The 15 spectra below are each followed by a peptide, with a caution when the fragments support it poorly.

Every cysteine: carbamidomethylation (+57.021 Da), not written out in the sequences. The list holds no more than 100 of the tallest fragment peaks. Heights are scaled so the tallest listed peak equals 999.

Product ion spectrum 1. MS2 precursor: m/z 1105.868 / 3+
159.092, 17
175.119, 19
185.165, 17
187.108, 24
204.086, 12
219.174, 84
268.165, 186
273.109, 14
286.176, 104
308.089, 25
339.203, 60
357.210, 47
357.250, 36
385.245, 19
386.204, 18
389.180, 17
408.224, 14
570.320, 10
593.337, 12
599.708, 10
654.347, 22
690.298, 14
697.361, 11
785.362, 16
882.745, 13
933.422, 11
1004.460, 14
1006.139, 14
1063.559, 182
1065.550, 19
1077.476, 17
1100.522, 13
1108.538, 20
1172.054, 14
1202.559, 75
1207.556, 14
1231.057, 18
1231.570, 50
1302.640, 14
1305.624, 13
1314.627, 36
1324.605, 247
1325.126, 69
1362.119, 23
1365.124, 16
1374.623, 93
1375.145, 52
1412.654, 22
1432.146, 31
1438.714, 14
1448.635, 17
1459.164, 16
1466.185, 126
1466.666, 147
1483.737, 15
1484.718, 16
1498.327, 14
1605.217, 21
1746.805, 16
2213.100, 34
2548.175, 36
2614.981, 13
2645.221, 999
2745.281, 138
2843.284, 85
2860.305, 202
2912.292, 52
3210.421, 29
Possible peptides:
1. VSVVANTPSGPVEAFDFDEYQPEMLEK[Methyl]FR (medium, 65%)
2. VSVVANTPSGPVEAFDFDEYQPEMLE[Methyl]KFR (very low, 20%)
3. none of these (very low, 15%)
Same sequence; the site is what is uncertain.
Protein match: Collagen alpha-3(VI) chain (COL6A3, P12111)
Protein's organism: Homo sapiens
Observed mass: 3314.582 Da
Peak identities (top candidate):
ion	m/z
y_1 +R	175.119
y_4 +EK[Methyl]F	593.337
y_8	1063.559
y_11 +EYQ	1483.737
y_15^2	1004.460
y_19^2	1202.559
y_20^2 +G	1231.057
y_21 +S	2548.175
y_22 +P	2645.221
y_24 +NT	2860.305
y_25^2 +A	1466.185
b_2 +VS	187.108
b_3 +V	286.176
b_4 +V	385.245
b_6 +AN	570.320
y_23-NH3^2	1365.124
y_24-NH3	2843.284
b_3-H2O	268.165
b_7-NH3	654.347
b_15-NH3	1438.714
a_4	357.250
internal SVVA	357.210
internal VANT	386.204
internal YQP	389.180

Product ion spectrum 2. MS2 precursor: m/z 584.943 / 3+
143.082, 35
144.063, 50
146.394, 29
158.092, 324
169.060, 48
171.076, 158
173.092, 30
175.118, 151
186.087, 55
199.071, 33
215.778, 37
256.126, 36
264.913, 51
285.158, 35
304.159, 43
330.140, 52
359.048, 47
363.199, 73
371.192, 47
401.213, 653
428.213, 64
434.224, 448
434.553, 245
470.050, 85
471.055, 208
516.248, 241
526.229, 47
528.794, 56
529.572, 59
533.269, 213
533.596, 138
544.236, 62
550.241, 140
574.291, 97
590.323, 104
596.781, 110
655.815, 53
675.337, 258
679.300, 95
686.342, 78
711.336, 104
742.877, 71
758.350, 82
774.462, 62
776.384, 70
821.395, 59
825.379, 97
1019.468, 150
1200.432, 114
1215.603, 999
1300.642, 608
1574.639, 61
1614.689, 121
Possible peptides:
1. NAEQYKDQADK[Formyl]ASTR (medium, 75%)
2. NAEQYKDQADKAST[Formyl]R (very low, 10%)
3. none of these (very low, 15%)
Same sequence; the site is what is uncertain.
Protein match: Myosin-9 (MYH9, P35579)
Protein's organism: Homo sapiens
Observed mass: 1751.807 Da
Peak identities (top candidate):
ion	m/z
y_1 +R	175.118
y_3 +ST	363.199
y_5 +K[Formyl]A	590.323
y_7 +AD	776.384
y_9 +DQ	1019.468
y_10^2 +K	574.291
y_11^2 +Y	655.815
b_2 +NA	186.087
y_12-NH3^2	711.336
b_2-NH3	169.060
a_2	158.092

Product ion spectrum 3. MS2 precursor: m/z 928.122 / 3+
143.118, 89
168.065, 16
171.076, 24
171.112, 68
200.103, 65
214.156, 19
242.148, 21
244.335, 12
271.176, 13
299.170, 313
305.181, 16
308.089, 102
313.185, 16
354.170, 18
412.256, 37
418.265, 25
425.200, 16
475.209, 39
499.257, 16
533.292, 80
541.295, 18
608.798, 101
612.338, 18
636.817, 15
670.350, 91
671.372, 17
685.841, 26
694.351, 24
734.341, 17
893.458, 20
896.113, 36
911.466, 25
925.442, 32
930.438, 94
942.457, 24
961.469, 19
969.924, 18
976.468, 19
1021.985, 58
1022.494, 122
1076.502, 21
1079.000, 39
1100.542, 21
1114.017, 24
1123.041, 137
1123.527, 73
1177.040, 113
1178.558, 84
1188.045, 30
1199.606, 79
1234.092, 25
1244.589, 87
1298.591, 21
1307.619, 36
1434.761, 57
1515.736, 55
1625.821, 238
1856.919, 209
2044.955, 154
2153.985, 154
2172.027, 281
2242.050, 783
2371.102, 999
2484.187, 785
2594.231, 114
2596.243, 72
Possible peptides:
1. VAQLEAQCQEPCK[Methyl]DTVQIHDITGK (very low, 30%)
2. VAQLEAQCQEPCKD[Methyl]TVQIHDITGK (very low, 10%)
3. none of these (low, 60%)
Same sequence; the site is what is uncertain.
Observed mass: 2781.344 Da
Peak identities (top candidate):
ion	m/z
y_3 +TGK	305.181
y_4 +I	418.265
y_5 +D	533.292
y_6 +H	670.350
y_14	1625.821
y_17^2 +CQE	1021.985
y_19 +AQ	2242.050
y_20 +E	2371.102
y_21 +L	2484.187
b_2 +VA	171.112
b_3 +Q	299.170
b_4 +L	412.256
b_5 +E	541.295
b_6 +A	612.338
y_18-NH3	2153.985
y_20-H2O^2	1177.040
y_21-NH3^2	1234.092
y_22-H2O	2594.231
a_2	143.118
a_3	271.176
internal AQ	200.103
internal QL-CO	214.156
internal QL	242.148
internal AQL	313.185
y_17^2 isotope	1022.494

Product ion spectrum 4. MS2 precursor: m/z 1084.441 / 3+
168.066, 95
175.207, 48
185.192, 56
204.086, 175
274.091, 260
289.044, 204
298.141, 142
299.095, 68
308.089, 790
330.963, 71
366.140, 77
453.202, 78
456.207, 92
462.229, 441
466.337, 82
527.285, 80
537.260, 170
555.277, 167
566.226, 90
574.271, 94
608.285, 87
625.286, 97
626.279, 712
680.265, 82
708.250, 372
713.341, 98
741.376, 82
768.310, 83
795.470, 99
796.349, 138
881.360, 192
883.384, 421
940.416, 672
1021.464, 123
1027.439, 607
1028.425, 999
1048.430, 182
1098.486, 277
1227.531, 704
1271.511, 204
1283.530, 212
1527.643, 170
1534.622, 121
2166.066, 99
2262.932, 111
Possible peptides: unassigned
Observed mass: 3250.301 Da

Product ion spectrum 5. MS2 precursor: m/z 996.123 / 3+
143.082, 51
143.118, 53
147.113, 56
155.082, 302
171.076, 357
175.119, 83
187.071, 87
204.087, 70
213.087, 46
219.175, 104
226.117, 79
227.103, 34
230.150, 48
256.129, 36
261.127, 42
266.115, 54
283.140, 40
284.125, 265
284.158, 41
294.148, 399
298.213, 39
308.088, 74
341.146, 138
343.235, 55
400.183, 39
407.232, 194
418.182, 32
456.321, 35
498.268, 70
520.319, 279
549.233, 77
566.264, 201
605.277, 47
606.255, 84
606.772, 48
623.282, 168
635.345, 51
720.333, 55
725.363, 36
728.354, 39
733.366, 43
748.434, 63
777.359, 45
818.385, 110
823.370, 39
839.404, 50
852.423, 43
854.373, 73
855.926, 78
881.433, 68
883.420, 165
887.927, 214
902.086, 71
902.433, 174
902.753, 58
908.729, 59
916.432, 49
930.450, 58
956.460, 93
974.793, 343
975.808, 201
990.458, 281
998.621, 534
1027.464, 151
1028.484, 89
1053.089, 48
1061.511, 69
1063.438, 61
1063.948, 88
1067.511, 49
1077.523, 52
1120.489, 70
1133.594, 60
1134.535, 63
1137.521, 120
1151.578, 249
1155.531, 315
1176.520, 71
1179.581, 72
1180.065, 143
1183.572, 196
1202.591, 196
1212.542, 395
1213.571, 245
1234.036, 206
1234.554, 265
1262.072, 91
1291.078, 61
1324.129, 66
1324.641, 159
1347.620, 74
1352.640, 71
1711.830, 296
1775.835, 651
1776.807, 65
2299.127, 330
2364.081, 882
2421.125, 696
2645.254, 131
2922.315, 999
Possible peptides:
1. GPEGPQGPP[Oxidation]GHQGPP[Oxidation]GP[Oxidation]DECEILDIIM[Oxidation]K (low, 60%)
2. GPEGPQGPP[Oxidation]GHQGP[Oxidation]P[Oxidation]GPDECEILDIIM[Oxidation]K (very low, 15%)
3. none of these (very low, 25%)
Same sequence; the site is what is uncertain.
Observed mass: 2985.347 Da
Peak identities (top candidate):
ion	m/z
y_1 +K	147.113
y_2 +M[Oxidation]	294.148
y_3 +I	407.232
y_4 +I	520.319
y_5 +D	635.345
y_6 +L	748.434
y_14^2	839.404
y_15^2 +P	887.927
y_16^2 +G	916.432
y_21	2364.081
y_22 +G	2421.125
b_2 +GP	155.082
b_3 +E	284.125
b_4 +G	341.146
b_6 +PQ	566.264
b_7 +G	623.282
b_8 +P	720.333
b_11 +P[Oxidation]GH	1027.464
b_12 +Q	1155.531
b_13 +G	1212.542
b_13^2	606.772
b_18^2	854.373
b_21^2 +ECE	1063.438
b_23^2 +IL	1176.520
b_24^2 +D	1234.036
y_2-CH4SO	230.150
y_3-CH4SO	343.235
y_4-CH4SO	456.321
y_15-CH4SO^2	855.926
b_3-H2O	266.115
b_6-NH3	549.233
b_7-H2O	605.277
b_7-NH3	606.255
b_12-H2O	1137.521
a_3	256.129
parent-CH4SO^3	974.793
parent-NH3^3	990.458
internal P[Oxidation]G-CO	143.082
internal P[Oxidation]G	171.076
internal EG	187.071
internal PE	227.103
internal IM[Oxidation]	261.127
internal GPQ	283.140
b_21^2 isotope	1063.948

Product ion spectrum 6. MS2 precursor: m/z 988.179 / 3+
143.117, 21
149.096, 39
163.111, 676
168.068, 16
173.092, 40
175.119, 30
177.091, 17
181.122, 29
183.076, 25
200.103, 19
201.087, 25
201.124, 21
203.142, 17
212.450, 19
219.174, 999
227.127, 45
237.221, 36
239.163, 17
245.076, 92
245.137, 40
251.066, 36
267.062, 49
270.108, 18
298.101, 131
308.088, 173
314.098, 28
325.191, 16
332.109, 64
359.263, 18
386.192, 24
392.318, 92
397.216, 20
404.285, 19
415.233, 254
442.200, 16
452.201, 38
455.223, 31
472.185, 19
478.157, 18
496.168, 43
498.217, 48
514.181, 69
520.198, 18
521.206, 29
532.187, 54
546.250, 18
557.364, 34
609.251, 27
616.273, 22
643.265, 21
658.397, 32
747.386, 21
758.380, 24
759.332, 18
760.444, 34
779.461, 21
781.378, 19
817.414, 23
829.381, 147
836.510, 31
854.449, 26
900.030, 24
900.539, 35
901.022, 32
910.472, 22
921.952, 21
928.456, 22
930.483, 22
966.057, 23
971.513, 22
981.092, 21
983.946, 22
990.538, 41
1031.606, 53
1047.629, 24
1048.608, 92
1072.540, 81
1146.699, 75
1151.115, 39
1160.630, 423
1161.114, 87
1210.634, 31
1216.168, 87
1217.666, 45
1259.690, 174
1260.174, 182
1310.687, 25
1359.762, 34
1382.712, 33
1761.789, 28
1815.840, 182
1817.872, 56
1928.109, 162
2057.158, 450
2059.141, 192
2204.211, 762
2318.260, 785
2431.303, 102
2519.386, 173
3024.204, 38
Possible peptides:
1. EADESLNFEEQILEAAK[Methyl]SIAAATSALVK (very low, 35%)
2. none of these (medium, 65%)
Observed mass: 2961.515 Da
Peak identities:
ion	m/z
y_3 +LVK	359.263
y_8	760.444
y_11 +SIA	1031.606
y_14^2 +AAK[Methyl]	658.397
y_16^2 +LE	779.461
y_18^2 +QI	900.030
y_19 +E	1928.109
y_20 +E	2057.158
y_21 +F	2204.211
y_22 +N	2318.260
y_23 +L	2431.303
y_23^2	1216.168
y_24^2 +S	1259.690
b_2 +EA	201.087
b_5 +DES	532.187
y_22-NH3^2	1151.115
b_2-H2O	183.076
b_3-H2O	298.101
b_5-H2O	514.181
a_2	173.092
internal DES-H2O	314.098
internal DES	332.109
y_18^2 isotope	900.539

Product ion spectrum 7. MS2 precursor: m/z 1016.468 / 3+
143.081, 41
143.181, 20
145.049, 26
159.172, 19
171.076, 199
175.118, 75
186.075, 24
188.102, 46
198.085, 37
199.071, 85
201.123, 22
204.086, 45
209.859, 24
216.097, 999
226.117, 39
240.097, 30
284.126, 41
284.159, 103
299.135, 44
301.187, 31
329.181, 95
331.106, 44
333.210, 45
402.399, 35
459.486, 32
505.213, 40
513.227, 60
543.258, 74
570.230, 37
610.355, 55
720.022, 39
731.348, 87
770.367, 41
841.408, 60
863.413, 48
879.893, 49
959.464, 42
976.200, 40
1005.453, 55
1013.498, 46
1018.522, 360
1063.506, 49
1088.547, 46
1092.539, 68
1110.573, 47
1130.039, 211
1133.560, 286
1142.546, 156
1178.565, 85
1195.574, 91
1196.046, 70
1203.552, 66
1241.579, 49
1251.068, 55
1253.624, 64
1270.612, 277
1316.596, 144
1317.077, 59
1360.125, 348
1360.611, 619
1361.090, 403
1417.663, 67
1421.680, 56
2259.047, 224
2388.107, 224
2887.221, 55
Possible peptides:
1. TNISDEESEQATEMLVHN[Deamidated]AQNLMQSVK (medium, 80%)
2. TNISDEESEQATEMLVHNAQN[Deamidated]LMQSVK (very low, 5%)
3. none of these (very low, 15%)
Same sequence; the site is what is uncertain.
Protein match: Vinculin (VCL, P18206)
Protein's organism: Homo sapiens
Observed mass: 3046.382 Da
Peak identities (top candidate):
ion	m/z
y_3 +SVK	333.210
y_9	1018.522
y_10 +N[Deamidated]	1133.560
y_11 +H	1270.612
y_20	2259.047
y_20^2	1130.039
y_21 +E	2388.107
y_23^2 +DE	1316.596
y_24^2 +S	1360.125
b_2 +TN	216.097
b_3 +I	329.181
y_15-NH3^2	863.413
y_18-NH3^2	1013.498
b_2-H2O	198.085
b_2-NH3	199.071
b_5-H2O	513.227
a_2	188.102
a_3	301.187
internal IS	201.123

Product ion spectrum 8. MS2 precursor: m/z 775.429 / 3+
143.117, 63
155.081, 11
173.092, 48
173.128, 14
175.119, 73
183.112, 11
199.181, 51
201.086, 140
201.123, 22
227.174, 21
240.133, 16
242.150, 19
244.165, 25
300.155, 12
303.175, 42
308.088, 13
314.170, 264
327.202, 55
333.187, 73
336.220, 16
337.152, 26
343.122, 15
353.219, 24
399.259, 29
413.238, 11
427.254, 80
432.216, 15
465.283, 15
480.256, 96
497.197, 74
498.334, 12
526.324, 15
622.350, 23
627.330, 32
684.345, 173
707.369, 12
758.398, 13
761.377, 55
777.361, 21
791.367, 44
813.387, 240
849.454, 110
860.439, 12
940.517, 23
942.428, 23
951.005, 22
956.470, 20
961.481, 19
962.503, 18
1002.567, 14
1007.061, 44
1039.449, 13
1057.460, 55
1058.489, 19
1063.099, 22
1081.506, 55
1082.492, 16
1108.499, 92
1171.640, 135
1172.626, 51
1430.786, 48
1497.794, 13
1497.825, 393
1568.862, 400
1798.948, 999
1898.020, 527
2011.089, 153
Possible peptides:
1. AELLVTEAPSK[Methyl]PITVTVEEQR (fairly high, 85%)
2. none of these (very low, 15%)
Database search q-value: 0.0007
Protein match: Basement membrane-specific heparan sulfate proteoglycan core protein (HSPG2, P98160)
Protein's organism: Homo sapiens
Observed mass: 2323.265 Da
Peak identities:
ion	m/z
y_1 +R	175.119
y_2 +Q	303.175
y_3 +E	432.216
y_6 +TVE	761.377
y_7 +V	860.439
y_10 +PIT	1171.640
y_13 +PSK[Methyl]	1497.825
y_14 +A	1568.862
y_15^2 +E	849.454
y_16 +T	1798.948
y_17 +V	1898.020
y_18 +L	2011.089
b_2 +AE	201.086
b_3 +L	314.170
b_4 +L	427.254
b_5 +V	526.324
a_2	173.092
a_4	399.259
internal VT-CO	173.128
internal VT-H2O	183.112
internal LL-CO	199.181
internal VT	201.123
internal LL	227.174
internal PSK[Methyl]	327.202

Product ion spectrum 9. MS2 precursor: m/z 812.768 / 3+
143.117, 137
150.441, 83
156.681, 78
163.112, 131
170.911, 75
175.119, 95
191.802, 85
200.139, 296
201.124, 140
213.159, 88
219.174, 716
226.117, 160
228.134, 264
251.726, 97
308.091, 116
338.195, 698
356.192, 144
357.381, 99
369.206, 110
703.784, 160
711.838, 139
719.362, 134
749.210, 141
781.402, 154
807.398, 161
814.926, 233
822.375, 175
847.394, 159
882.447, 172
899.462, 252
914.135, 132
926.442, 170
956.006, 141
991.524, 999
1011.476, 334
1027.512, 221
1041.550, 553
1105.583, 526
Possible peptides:
1. NLQVALTSK[Methyl]QQSLETAMSFVAR (very low, 35%)
2. none of these (medium, 65%)
Observed mass: 2435.282 Da
Peak identities:
ion	m/z
y_1 +R	175.119
y_7	781.402
y_8 +T	882.447
y_16^2	899.462
y_17^2 +L	956.006
y_18^2 +A	991.524
b_2 +NL	228.134
b_3 +Q	356.192
a_2	200.139

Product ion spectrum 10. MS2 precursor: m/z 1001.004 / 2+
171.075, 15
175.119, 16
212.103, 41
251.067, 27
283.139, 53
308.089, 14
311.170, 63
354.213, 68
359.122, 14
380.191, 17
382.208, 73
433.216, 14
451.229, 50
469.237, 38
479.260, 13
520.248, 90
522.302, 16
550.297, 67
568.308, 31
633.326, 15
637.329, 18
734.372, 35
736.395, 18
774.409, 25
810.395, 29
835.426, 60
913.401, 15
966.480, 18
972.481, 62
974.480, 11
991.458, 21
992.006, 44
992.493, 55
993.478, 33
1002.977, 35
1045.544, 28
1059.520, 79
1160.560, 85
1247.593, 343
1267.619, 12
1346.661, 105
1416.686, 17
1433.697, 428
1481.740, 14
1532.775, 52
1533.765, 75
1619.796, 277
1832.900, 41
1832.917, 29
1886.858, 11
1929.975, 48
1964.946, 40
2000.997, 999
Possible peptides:
1. APNVSVSVSTSHTTISGGGSR (high, 99%)
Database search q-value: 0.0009
Protein match: Keratin, type II cytoskeletal 1 (KRT1, P04264)
Protein's organism: Homo sapiens
Observed mass: 1999.993 Da
Peak identities:
ion	m/z
y_1 +R	175.119
y_5	433.216
y_6 +S	520.248
y_7 +I	633.326
y_8 +T	734.372
y_9 +T	835.426
y_10 +H	972.481
y_11 +S	1059.520
y_12 +T	1160.560
y_13 +S	1247.593
y_14 +V	1346.661
y_15 +S	1433.697
y_16 +V	1532.775
y_17 +S	1619.796
y_17^2	810.395
y_19 +NV	1832.917
y_20 +P	1929.975
b_3 +APN	283.139
b_4 +V	382.208
b_5 +S	469.237
b_6 +V	568.308
b_13	1267.619
b_15 +TI	1481.740
y_15-NH3	1416.686
b_5-H2O	451.229
b_6-H2O	550.297
b_7-H2O	637.329
b_8-H2O	736.395
a_4	354.213
parent-H2O^2	992.006
parent-NH3^2	992.493
parent	2000.997
internal PN	212.103
internal PNV	311.170
y_16 isotope	1533.765

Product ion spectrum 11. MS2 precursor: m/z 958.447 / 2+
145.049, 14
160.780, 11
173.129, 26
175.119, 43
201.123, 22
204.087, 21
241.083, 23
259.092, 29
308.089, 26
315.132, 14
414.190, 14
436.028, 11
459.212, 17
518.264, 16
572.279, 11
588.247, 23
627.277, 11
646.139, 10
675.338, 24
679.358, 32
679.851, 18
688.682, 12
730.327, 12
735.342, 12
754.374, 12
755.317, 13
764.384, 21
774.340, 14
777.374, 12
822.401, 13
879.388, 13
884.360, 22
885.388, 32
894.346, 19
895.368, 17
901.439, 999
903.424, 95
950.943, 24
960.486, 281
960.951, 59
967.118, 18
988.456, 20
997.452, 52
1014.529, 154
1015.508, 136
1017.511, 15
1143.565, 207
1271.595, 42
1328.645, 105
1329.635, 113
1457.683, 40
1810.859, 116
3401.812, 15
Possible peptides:
1. SLEEEGQELPQ[Deamidated]SADVQR (medium, 70%)
2. SLEEEGQELPQSADVQ[Deamidated]R (very low, 25%)
Same sequence; the site is what is uncertain.
Protein match: Nestin (NES, P48681)
Protein's organism: Homo sapiens
Observed mass: 1914.879 Da
Peak identities (top candidate):
ion	m/z
y_1 +R	175.119
y_6	675.338
y_8 +PQ[Deamidated]	901.439
y_9 +L	1014.529
y_10 +E	1143.565
y_10^2	572.279
y_12 +GQ	1328.645
y_13 +E	1457.683
b_2 +SL	201.123
b_4 +EE	459.212
b_5 +E	588.247
y_16-H2O	1810.859
b_7-H2O	755.317
b_8-H2O	884.360
b_9-H2O	997.452
a_2	173.129
internal EE-H2O	241.083
internal EE	259.092
internal EGQ	315.132

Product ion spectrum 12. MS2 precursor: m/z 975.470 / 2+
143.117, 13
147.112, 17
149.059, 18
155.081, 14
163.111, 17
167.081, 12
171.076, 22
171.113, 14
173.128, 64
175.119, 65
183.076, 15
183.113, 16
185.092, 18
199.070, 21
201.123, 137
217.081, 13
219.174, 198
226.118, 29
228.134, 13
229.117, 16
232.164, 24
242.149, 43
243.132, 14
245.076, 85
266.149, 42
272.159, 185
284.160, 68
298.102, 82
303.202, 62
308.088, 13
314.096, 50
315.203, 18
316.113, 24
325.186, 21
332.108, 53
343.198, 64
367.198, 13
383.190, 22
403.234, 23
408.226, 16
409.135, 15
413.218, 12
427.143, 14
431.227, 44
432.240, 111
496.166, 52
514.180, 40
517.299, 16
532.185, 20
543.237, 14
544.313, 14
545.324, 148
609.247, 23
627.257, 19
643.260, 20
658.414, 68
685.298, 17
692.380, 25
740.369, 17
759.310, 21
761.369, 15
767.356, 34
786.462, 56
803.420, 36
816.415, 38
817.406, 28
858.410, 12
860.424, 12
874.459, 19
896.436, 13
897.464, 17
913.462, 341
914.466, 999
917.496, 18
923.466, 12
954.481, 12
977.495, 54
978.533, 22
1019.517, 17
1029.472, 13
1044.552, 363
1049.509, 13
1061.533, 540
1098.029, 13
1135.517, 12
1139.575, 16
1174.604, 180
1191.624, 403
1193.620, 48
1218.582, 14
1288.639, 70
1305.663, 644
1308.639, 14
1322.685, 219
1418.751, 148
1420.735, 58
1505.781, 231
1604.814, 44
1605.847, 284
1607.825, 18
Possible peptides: unassigned
Observed mass: 1948.925 Da

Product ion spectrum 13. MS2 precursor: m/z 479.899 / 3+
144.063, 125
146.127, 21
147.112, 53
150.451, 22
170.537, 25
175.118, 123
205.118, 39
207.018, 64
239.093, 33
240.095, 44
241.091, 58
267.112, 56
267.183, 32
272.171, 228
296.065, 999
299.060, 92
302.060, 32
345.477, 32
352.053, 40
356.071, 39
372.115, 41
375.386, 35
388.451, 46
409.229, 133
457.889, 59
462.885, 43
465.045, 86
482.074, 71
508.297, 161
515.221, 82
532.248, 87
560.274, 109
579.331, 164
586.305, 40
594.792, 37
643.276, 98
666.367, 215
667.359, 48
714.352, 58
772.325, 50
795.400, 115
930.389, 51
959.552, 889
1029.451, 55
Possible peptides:
1. N[Deamidated]RNEQESAVHPR (medium, 70%)
2. NRN[Deamidated]EQESAVHPR (very low, 25%)
Same sequence; the site is what is uncertain.
Protein match: Drebrin-like protein (DBNL, Q9UJU6)
Protein's organism: Homo sapiens
Observed mass: 1436.675 Da
Peak identities (top candidate):
ion	m/z
y_1 +R	175.118
y_2 +P	272.171
y_3 +H	409.229
y_3^2	205.118
y_4 +V	508.297
y_5 +A	579.331
y_6 +S	666.367
y_7 +E	795.400
b_4	515.221
b_5 +Q	643.276
b_6 +E	772.325
b_8 +SA	930.389
b_9 +V	1029.451

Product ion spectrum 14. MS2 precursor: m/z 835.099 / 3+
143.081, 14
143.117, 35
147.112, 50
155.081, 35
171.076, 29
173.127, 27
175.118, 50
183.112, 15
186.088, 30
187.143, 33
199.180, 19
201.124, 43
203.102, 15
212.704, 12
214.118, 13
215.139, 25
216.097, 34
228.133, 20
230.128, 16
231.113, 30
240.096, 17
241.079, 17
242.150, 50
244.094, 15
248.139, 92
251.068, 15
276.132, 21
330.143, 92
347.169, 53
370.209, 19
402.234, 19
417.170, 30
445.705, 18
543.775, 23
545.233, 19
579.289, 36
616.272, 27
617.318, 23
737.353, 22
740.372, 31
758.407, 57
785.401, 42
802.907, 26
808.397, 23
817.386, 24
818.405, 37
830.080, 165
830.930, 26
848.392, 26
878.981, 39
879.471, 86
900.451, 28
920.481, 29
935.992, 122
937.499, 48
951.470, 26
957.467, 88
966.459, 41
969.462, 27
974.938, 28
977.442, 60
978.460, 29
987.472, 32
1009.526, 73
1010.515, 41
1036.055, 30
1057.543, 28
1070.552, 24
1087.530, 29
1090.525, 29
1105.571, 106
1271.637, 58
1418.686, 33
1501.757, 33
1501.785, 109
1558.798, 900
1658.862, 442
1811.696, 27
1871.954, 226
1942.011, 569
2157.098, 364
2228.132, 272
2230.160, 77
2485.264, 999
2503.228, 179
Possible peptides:
1. QFASQANVVGPWIQTKME[Methyl]EIGR (very low, 15%)
2. QFASQANVVGPWIQTKMEE[Methyl]IGR (very low, 15%)
3. none of these (medium, 70%)
Same sequence; the site is what is uncertain.
Observed mass: 2502.275 Da
Peak identities (top candidate):
ion	m/z
y_1 +R	175.118
y_5	617.318
y_9	1105.571
y_12 +PWI	1501.785
y_13 +G	1558.798
y_16^2 +NVV	935.992
y_17 +A	1942.011
y_19 +SQ	2157.098
y_20 +A	2228.132
b_2 +QF	276.132
b_3 +A	347.169
y_19-NH3^2	1070.552
b_3-NH3	330.143
b_4-NH3	417.170
b_5-NH3	545.233
b_6-NH3	616.272
a_2	248.139
internal GP	155.081
internal AN	186.088
internal NV	214.118
internal SQ	216.097
internal IQ	242.150
internal NVVG	370.209

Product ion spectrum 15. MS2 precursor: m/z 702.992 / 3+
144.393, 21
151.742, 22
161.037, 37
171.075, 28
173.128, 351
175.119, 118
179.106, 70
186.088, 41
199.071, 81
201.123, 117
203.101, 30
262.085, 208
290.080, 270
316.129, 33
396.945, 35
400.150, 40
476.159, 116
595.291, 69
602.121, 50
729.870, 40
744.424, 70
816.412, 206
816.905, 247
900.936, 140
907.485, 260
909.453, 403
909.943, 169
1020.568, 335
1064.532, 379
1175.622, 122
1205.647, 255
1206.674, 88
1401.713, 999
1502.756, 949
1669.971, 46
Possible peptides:
1. CEWETPEGCE[Methyl]QVLTGK[Methyl]R (very low, 35%)
2. none of these (medium, 65%)
Observed mass: 2105.954 Da
Peak identities:
ion	m/z
y_1 +R	175.119
y_10	1175.622
y_12 +PE	1401.713
y_13 +T	1502.756
y_14^2 +E	816.412
y_15^2 +W	909.453
b_2 +CE	290.080
b_3 +W	476.159
y_15-NH3^2	900.936
a_2	262.085
internal EW	316.129

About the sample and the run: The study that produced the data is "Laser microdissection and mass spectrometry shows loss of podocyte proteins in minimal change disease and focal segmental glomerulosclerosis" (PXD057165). Sample organism: Homo sapiens. The proteins were cleaved with trypsin. Acquisition was done on Q Exactive.